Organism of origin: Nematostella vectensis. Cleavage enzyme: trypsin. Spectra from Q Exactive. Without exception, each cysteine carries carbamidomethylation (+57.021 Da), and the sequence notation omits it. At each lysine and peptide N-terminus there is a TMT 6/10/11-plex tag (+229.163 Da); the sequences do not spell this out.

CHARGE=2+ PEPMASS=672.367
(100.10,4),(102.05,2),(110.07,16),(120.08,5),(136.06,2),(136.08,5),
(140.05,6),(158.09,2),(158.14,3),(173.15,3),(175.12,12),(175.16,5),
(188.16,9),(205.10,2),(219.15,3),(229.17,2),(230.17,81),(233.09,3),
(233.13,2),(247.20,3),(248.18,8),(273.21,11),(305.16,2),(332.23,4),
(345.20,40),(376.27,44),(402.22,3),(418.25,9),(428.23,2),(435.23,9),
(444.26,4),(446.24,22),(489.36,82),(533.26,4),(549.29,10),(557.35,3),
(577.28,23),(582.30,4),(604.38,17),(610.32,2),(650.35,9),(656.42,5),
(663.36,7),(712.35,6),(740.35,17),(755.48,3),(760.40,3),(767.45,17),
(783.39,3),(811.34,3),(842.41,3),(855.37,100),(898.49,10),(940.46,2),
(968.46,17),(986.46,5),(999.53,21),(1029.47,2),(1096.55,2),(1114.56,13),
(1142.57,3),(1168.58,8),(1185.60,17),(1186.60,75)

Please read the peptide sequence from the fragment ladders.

The neutral mass of the precursor (m/z 672.367, 2+) is 1342.719 Da.

y ions: C-terminus first, starting mass water plus a proton (19.018):
y1 376.27: +357.25 = K(+229.16)
y2 489.36: +113.09 = L/I
y3 604.38: +115.02 = D
y4 767.45: +163.07 = Y
y5 898.49: +131.04 = M
y6 999.53: +101.04 = T
The gap from the last y ion to the whole peptide (MH+) is 344.20, which corresponds to D with the terminal +229.16

The b-ion series, read from the N-terminus, with a start of 1.007 (one proton):
b1 345.20: +344.19 = D with the terminal +229.16
b2 446.24: +101.04 = T
b3 577.28: +131.04 = M
b4 740.35: +163.07 = Y
b5 855.37: +115.02 = D
b6 968.46: +113.09 = L/I
Beyond the last b ion, up to the whole peptide (MH+, less water): 357.26 = K(+229.16)

The sequence assigned to this spectrum is DTMYDIK, and its computed mass is 1342.721 Da. These steps cannot tell L from I.

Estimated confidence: confident, 99%
Peak identities: 136.08 Y immonium; 205.10 int(TM-CO); 230.17 whole tag; 233.09 int(TM); 345.20 b1; 376.27 y1; 418.25 a2; 428.23 b2-H2O; 446.24 b2; 489.36 y2; 549.29 a3; 577.28 b3; 604.38 y3; 663.36 precursor-H2O 2+; 712.35 a4; 740.35 b4; 767.45 y4; 855.37 b5; 898.49 y5; 940.46 a6; 968.46 b6; 999.53 y6